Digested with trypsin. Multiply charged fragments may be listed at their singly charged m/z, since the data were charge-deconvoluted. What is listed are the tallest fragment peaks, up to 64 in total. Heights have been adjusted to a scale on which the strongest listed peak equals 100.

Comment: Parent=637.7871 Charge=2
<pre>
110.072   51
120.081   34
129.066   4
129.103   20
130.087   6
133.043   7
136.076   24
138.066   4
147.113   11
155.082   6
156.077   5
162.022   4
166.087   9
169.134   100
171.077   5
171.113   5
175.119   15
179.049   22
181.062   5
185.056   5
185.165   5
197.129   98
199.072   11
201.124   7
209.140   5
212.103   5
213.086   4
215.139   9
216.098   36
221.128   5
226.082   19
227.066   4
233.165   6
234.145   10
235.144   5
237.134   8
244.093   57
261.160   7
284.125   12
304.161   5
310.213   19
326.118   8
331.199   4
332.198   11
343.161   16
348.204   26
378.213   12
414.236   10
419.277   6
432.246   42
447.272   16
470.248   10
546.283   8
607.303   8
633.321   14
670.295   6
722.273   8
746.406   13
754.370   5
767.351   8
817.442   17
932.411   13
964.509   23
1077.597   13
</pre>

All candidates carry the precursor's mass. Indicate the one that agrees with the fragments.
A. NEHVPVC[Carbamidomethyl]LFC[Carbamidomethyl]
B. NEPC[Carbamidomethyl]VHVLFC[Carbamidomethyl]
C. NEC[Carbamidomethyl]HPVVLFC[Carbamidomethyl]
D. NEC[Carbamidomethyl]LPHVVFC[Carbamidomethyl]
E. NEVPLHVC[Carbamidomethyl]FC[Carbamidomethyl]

It's E: NEVPLHVC[Carbamidomethyl]FC[Carbamidomethyl].

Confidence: 99%
What each peak is:
immonium H 110.072
immonium F 120.081
immonium C(cam) 133.043
y1 179.049
a2 216.098
b2-H2O 226.082
b2-NH3 227.066
b2 244.093
internal VPL 310.213
y2 326.118
b3 343.161
internal PLH 348.204
internal VPLH 447.272
internal PLHVC[Carbamidomethyl] 607.303
y5 722.273
internal PLHVC[Carbamidomethyl]F 754.370
y7 932.411